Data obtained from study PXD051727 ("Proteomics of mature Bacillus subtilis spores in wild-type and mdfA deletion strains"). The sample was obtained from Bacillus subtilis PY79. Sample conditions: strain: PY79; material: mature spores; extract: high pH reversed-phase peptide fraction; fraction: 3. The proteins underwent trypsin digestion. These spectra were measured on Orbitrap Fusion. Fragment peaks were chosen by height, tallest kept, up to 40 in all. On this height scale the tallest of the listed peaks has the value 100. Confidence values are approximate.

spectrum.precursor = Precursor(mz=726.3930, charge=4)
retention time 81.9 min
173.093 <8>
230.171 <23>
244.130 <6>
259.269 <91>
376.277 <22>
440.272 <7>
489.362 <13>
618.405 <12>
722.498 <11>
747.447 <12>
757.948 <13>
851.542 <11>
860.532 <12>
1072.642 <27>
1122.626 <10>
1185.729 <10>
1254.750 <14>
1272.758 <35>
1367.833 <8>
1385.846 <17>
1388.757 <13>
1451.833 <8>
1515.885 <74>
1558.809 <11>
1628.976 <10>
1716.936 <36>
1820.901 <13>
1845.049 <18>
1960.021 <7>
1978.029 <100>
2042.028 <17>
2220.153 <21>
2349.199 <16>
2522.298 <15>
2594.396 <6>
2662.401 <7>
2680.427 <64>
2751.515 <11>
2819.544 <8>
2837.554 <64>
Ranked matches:
  (tmt)-K(tmt)YEM(ox)ESARPVDFDIEELK(tmt): fairly high, 90%
Modifications: a TMT 6/10/11-plex tag on the N-terminus, a TMT 6/10/11-plex tag on K1, oxidation on M4 and a TMT 6/10/11-plex tag on K18
Calculated monoisotopic mass: 2901.5402 Da
Explained intensity: 20%
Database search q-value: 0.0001
Protein match: Gluconeogenesis factor (mgfK, O06974)
Protein positions: 264-281
Organism: Bacillus subtilis
Stretches of unproven order: K1-E3, M4-D11, F12-D13
Interpreted peaks: intact tag 230.171, y1 376.277, b3 2+ 440.272, y2 489.362, y3 618.405, a2 722.498, y4 747.447, a3 851.542, y5 860.532, y7 1122.626, b11-CH4SO 1716.936, y15-CH4SO 1960.021